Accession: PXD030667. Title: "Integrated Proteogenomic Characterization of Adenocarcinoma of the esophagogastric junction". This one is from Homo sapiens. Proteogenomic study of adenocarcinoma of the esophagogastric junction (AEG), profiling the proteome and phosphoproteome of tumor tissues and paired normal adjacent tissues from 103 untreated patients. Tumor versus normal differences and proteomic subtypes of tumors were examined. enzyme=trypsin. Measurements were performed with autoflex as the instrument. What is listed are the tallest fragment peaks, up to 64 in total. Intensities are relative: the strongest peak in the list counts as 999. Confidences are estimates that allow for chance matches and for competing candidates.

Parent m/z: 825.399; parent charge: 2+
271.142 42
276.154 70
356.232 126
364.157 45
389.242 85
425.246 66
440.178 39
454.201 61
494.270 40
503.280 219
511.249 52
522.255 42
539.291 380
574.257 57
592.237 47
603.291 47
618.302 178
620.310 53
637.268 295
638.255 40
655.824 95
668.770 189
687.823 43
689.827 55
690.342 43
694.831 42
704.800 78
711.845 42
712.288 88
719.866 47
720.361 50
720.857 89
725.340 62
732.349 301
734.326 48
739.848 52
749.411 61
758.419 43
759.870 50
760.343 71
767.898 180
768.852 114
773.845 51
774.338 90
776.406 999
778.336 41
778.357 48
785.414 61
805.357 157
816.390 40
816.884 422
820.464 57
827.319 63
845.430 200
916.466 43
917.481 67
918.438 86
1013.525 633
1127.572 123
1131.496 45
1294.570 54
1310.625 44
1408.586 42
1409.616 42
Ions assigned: 276.154 = y2 +EK, 389.242 = y3 +L, 503.280 = y4 +N, 618.302 = y5 +D, 732.349 = y6 +N, 845.430 = y7 +L, 916.466 = y8 +A, 1013.525 = y9 +P, 1127.572 = y10 +N, 1294.570 = y11 +S(ph), 1408.586 = y12 +N, 704.800 = y12^2, 768.852 = y13^2 +K, 356.232 = b3 +IKN, 637.268 = b5 +S(ph)N, 734.326 = b6 +P, 805.357 = b7 +A, 918.438 = b8 +L, 574.257 = b10^2 +ND, 687.823 = b12^2 +NL, 1310.625 = y12-98, 655.824 = y12-98^2, 719.866 = y13-98^2, 760.343 = y13-17^2, 425.246 = b4-98, 539.291 = b5-98, 820.464 = b8-98, 776.406 = p-98^2, 816.390 = p-18^2, 816.884 = p-17^2, 511.249 = int. PALND, 720.361 = y13-98^2+i
Best match: IKNS(ph)NPALNDNLEK
Assignment confidence: near certain
Molecular formula: C66H113N20O27P
Intensity explained: 73%
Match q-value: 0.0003
Neutral mass: 1648.783 Da
Order not fixed by the main ion series: E13-K14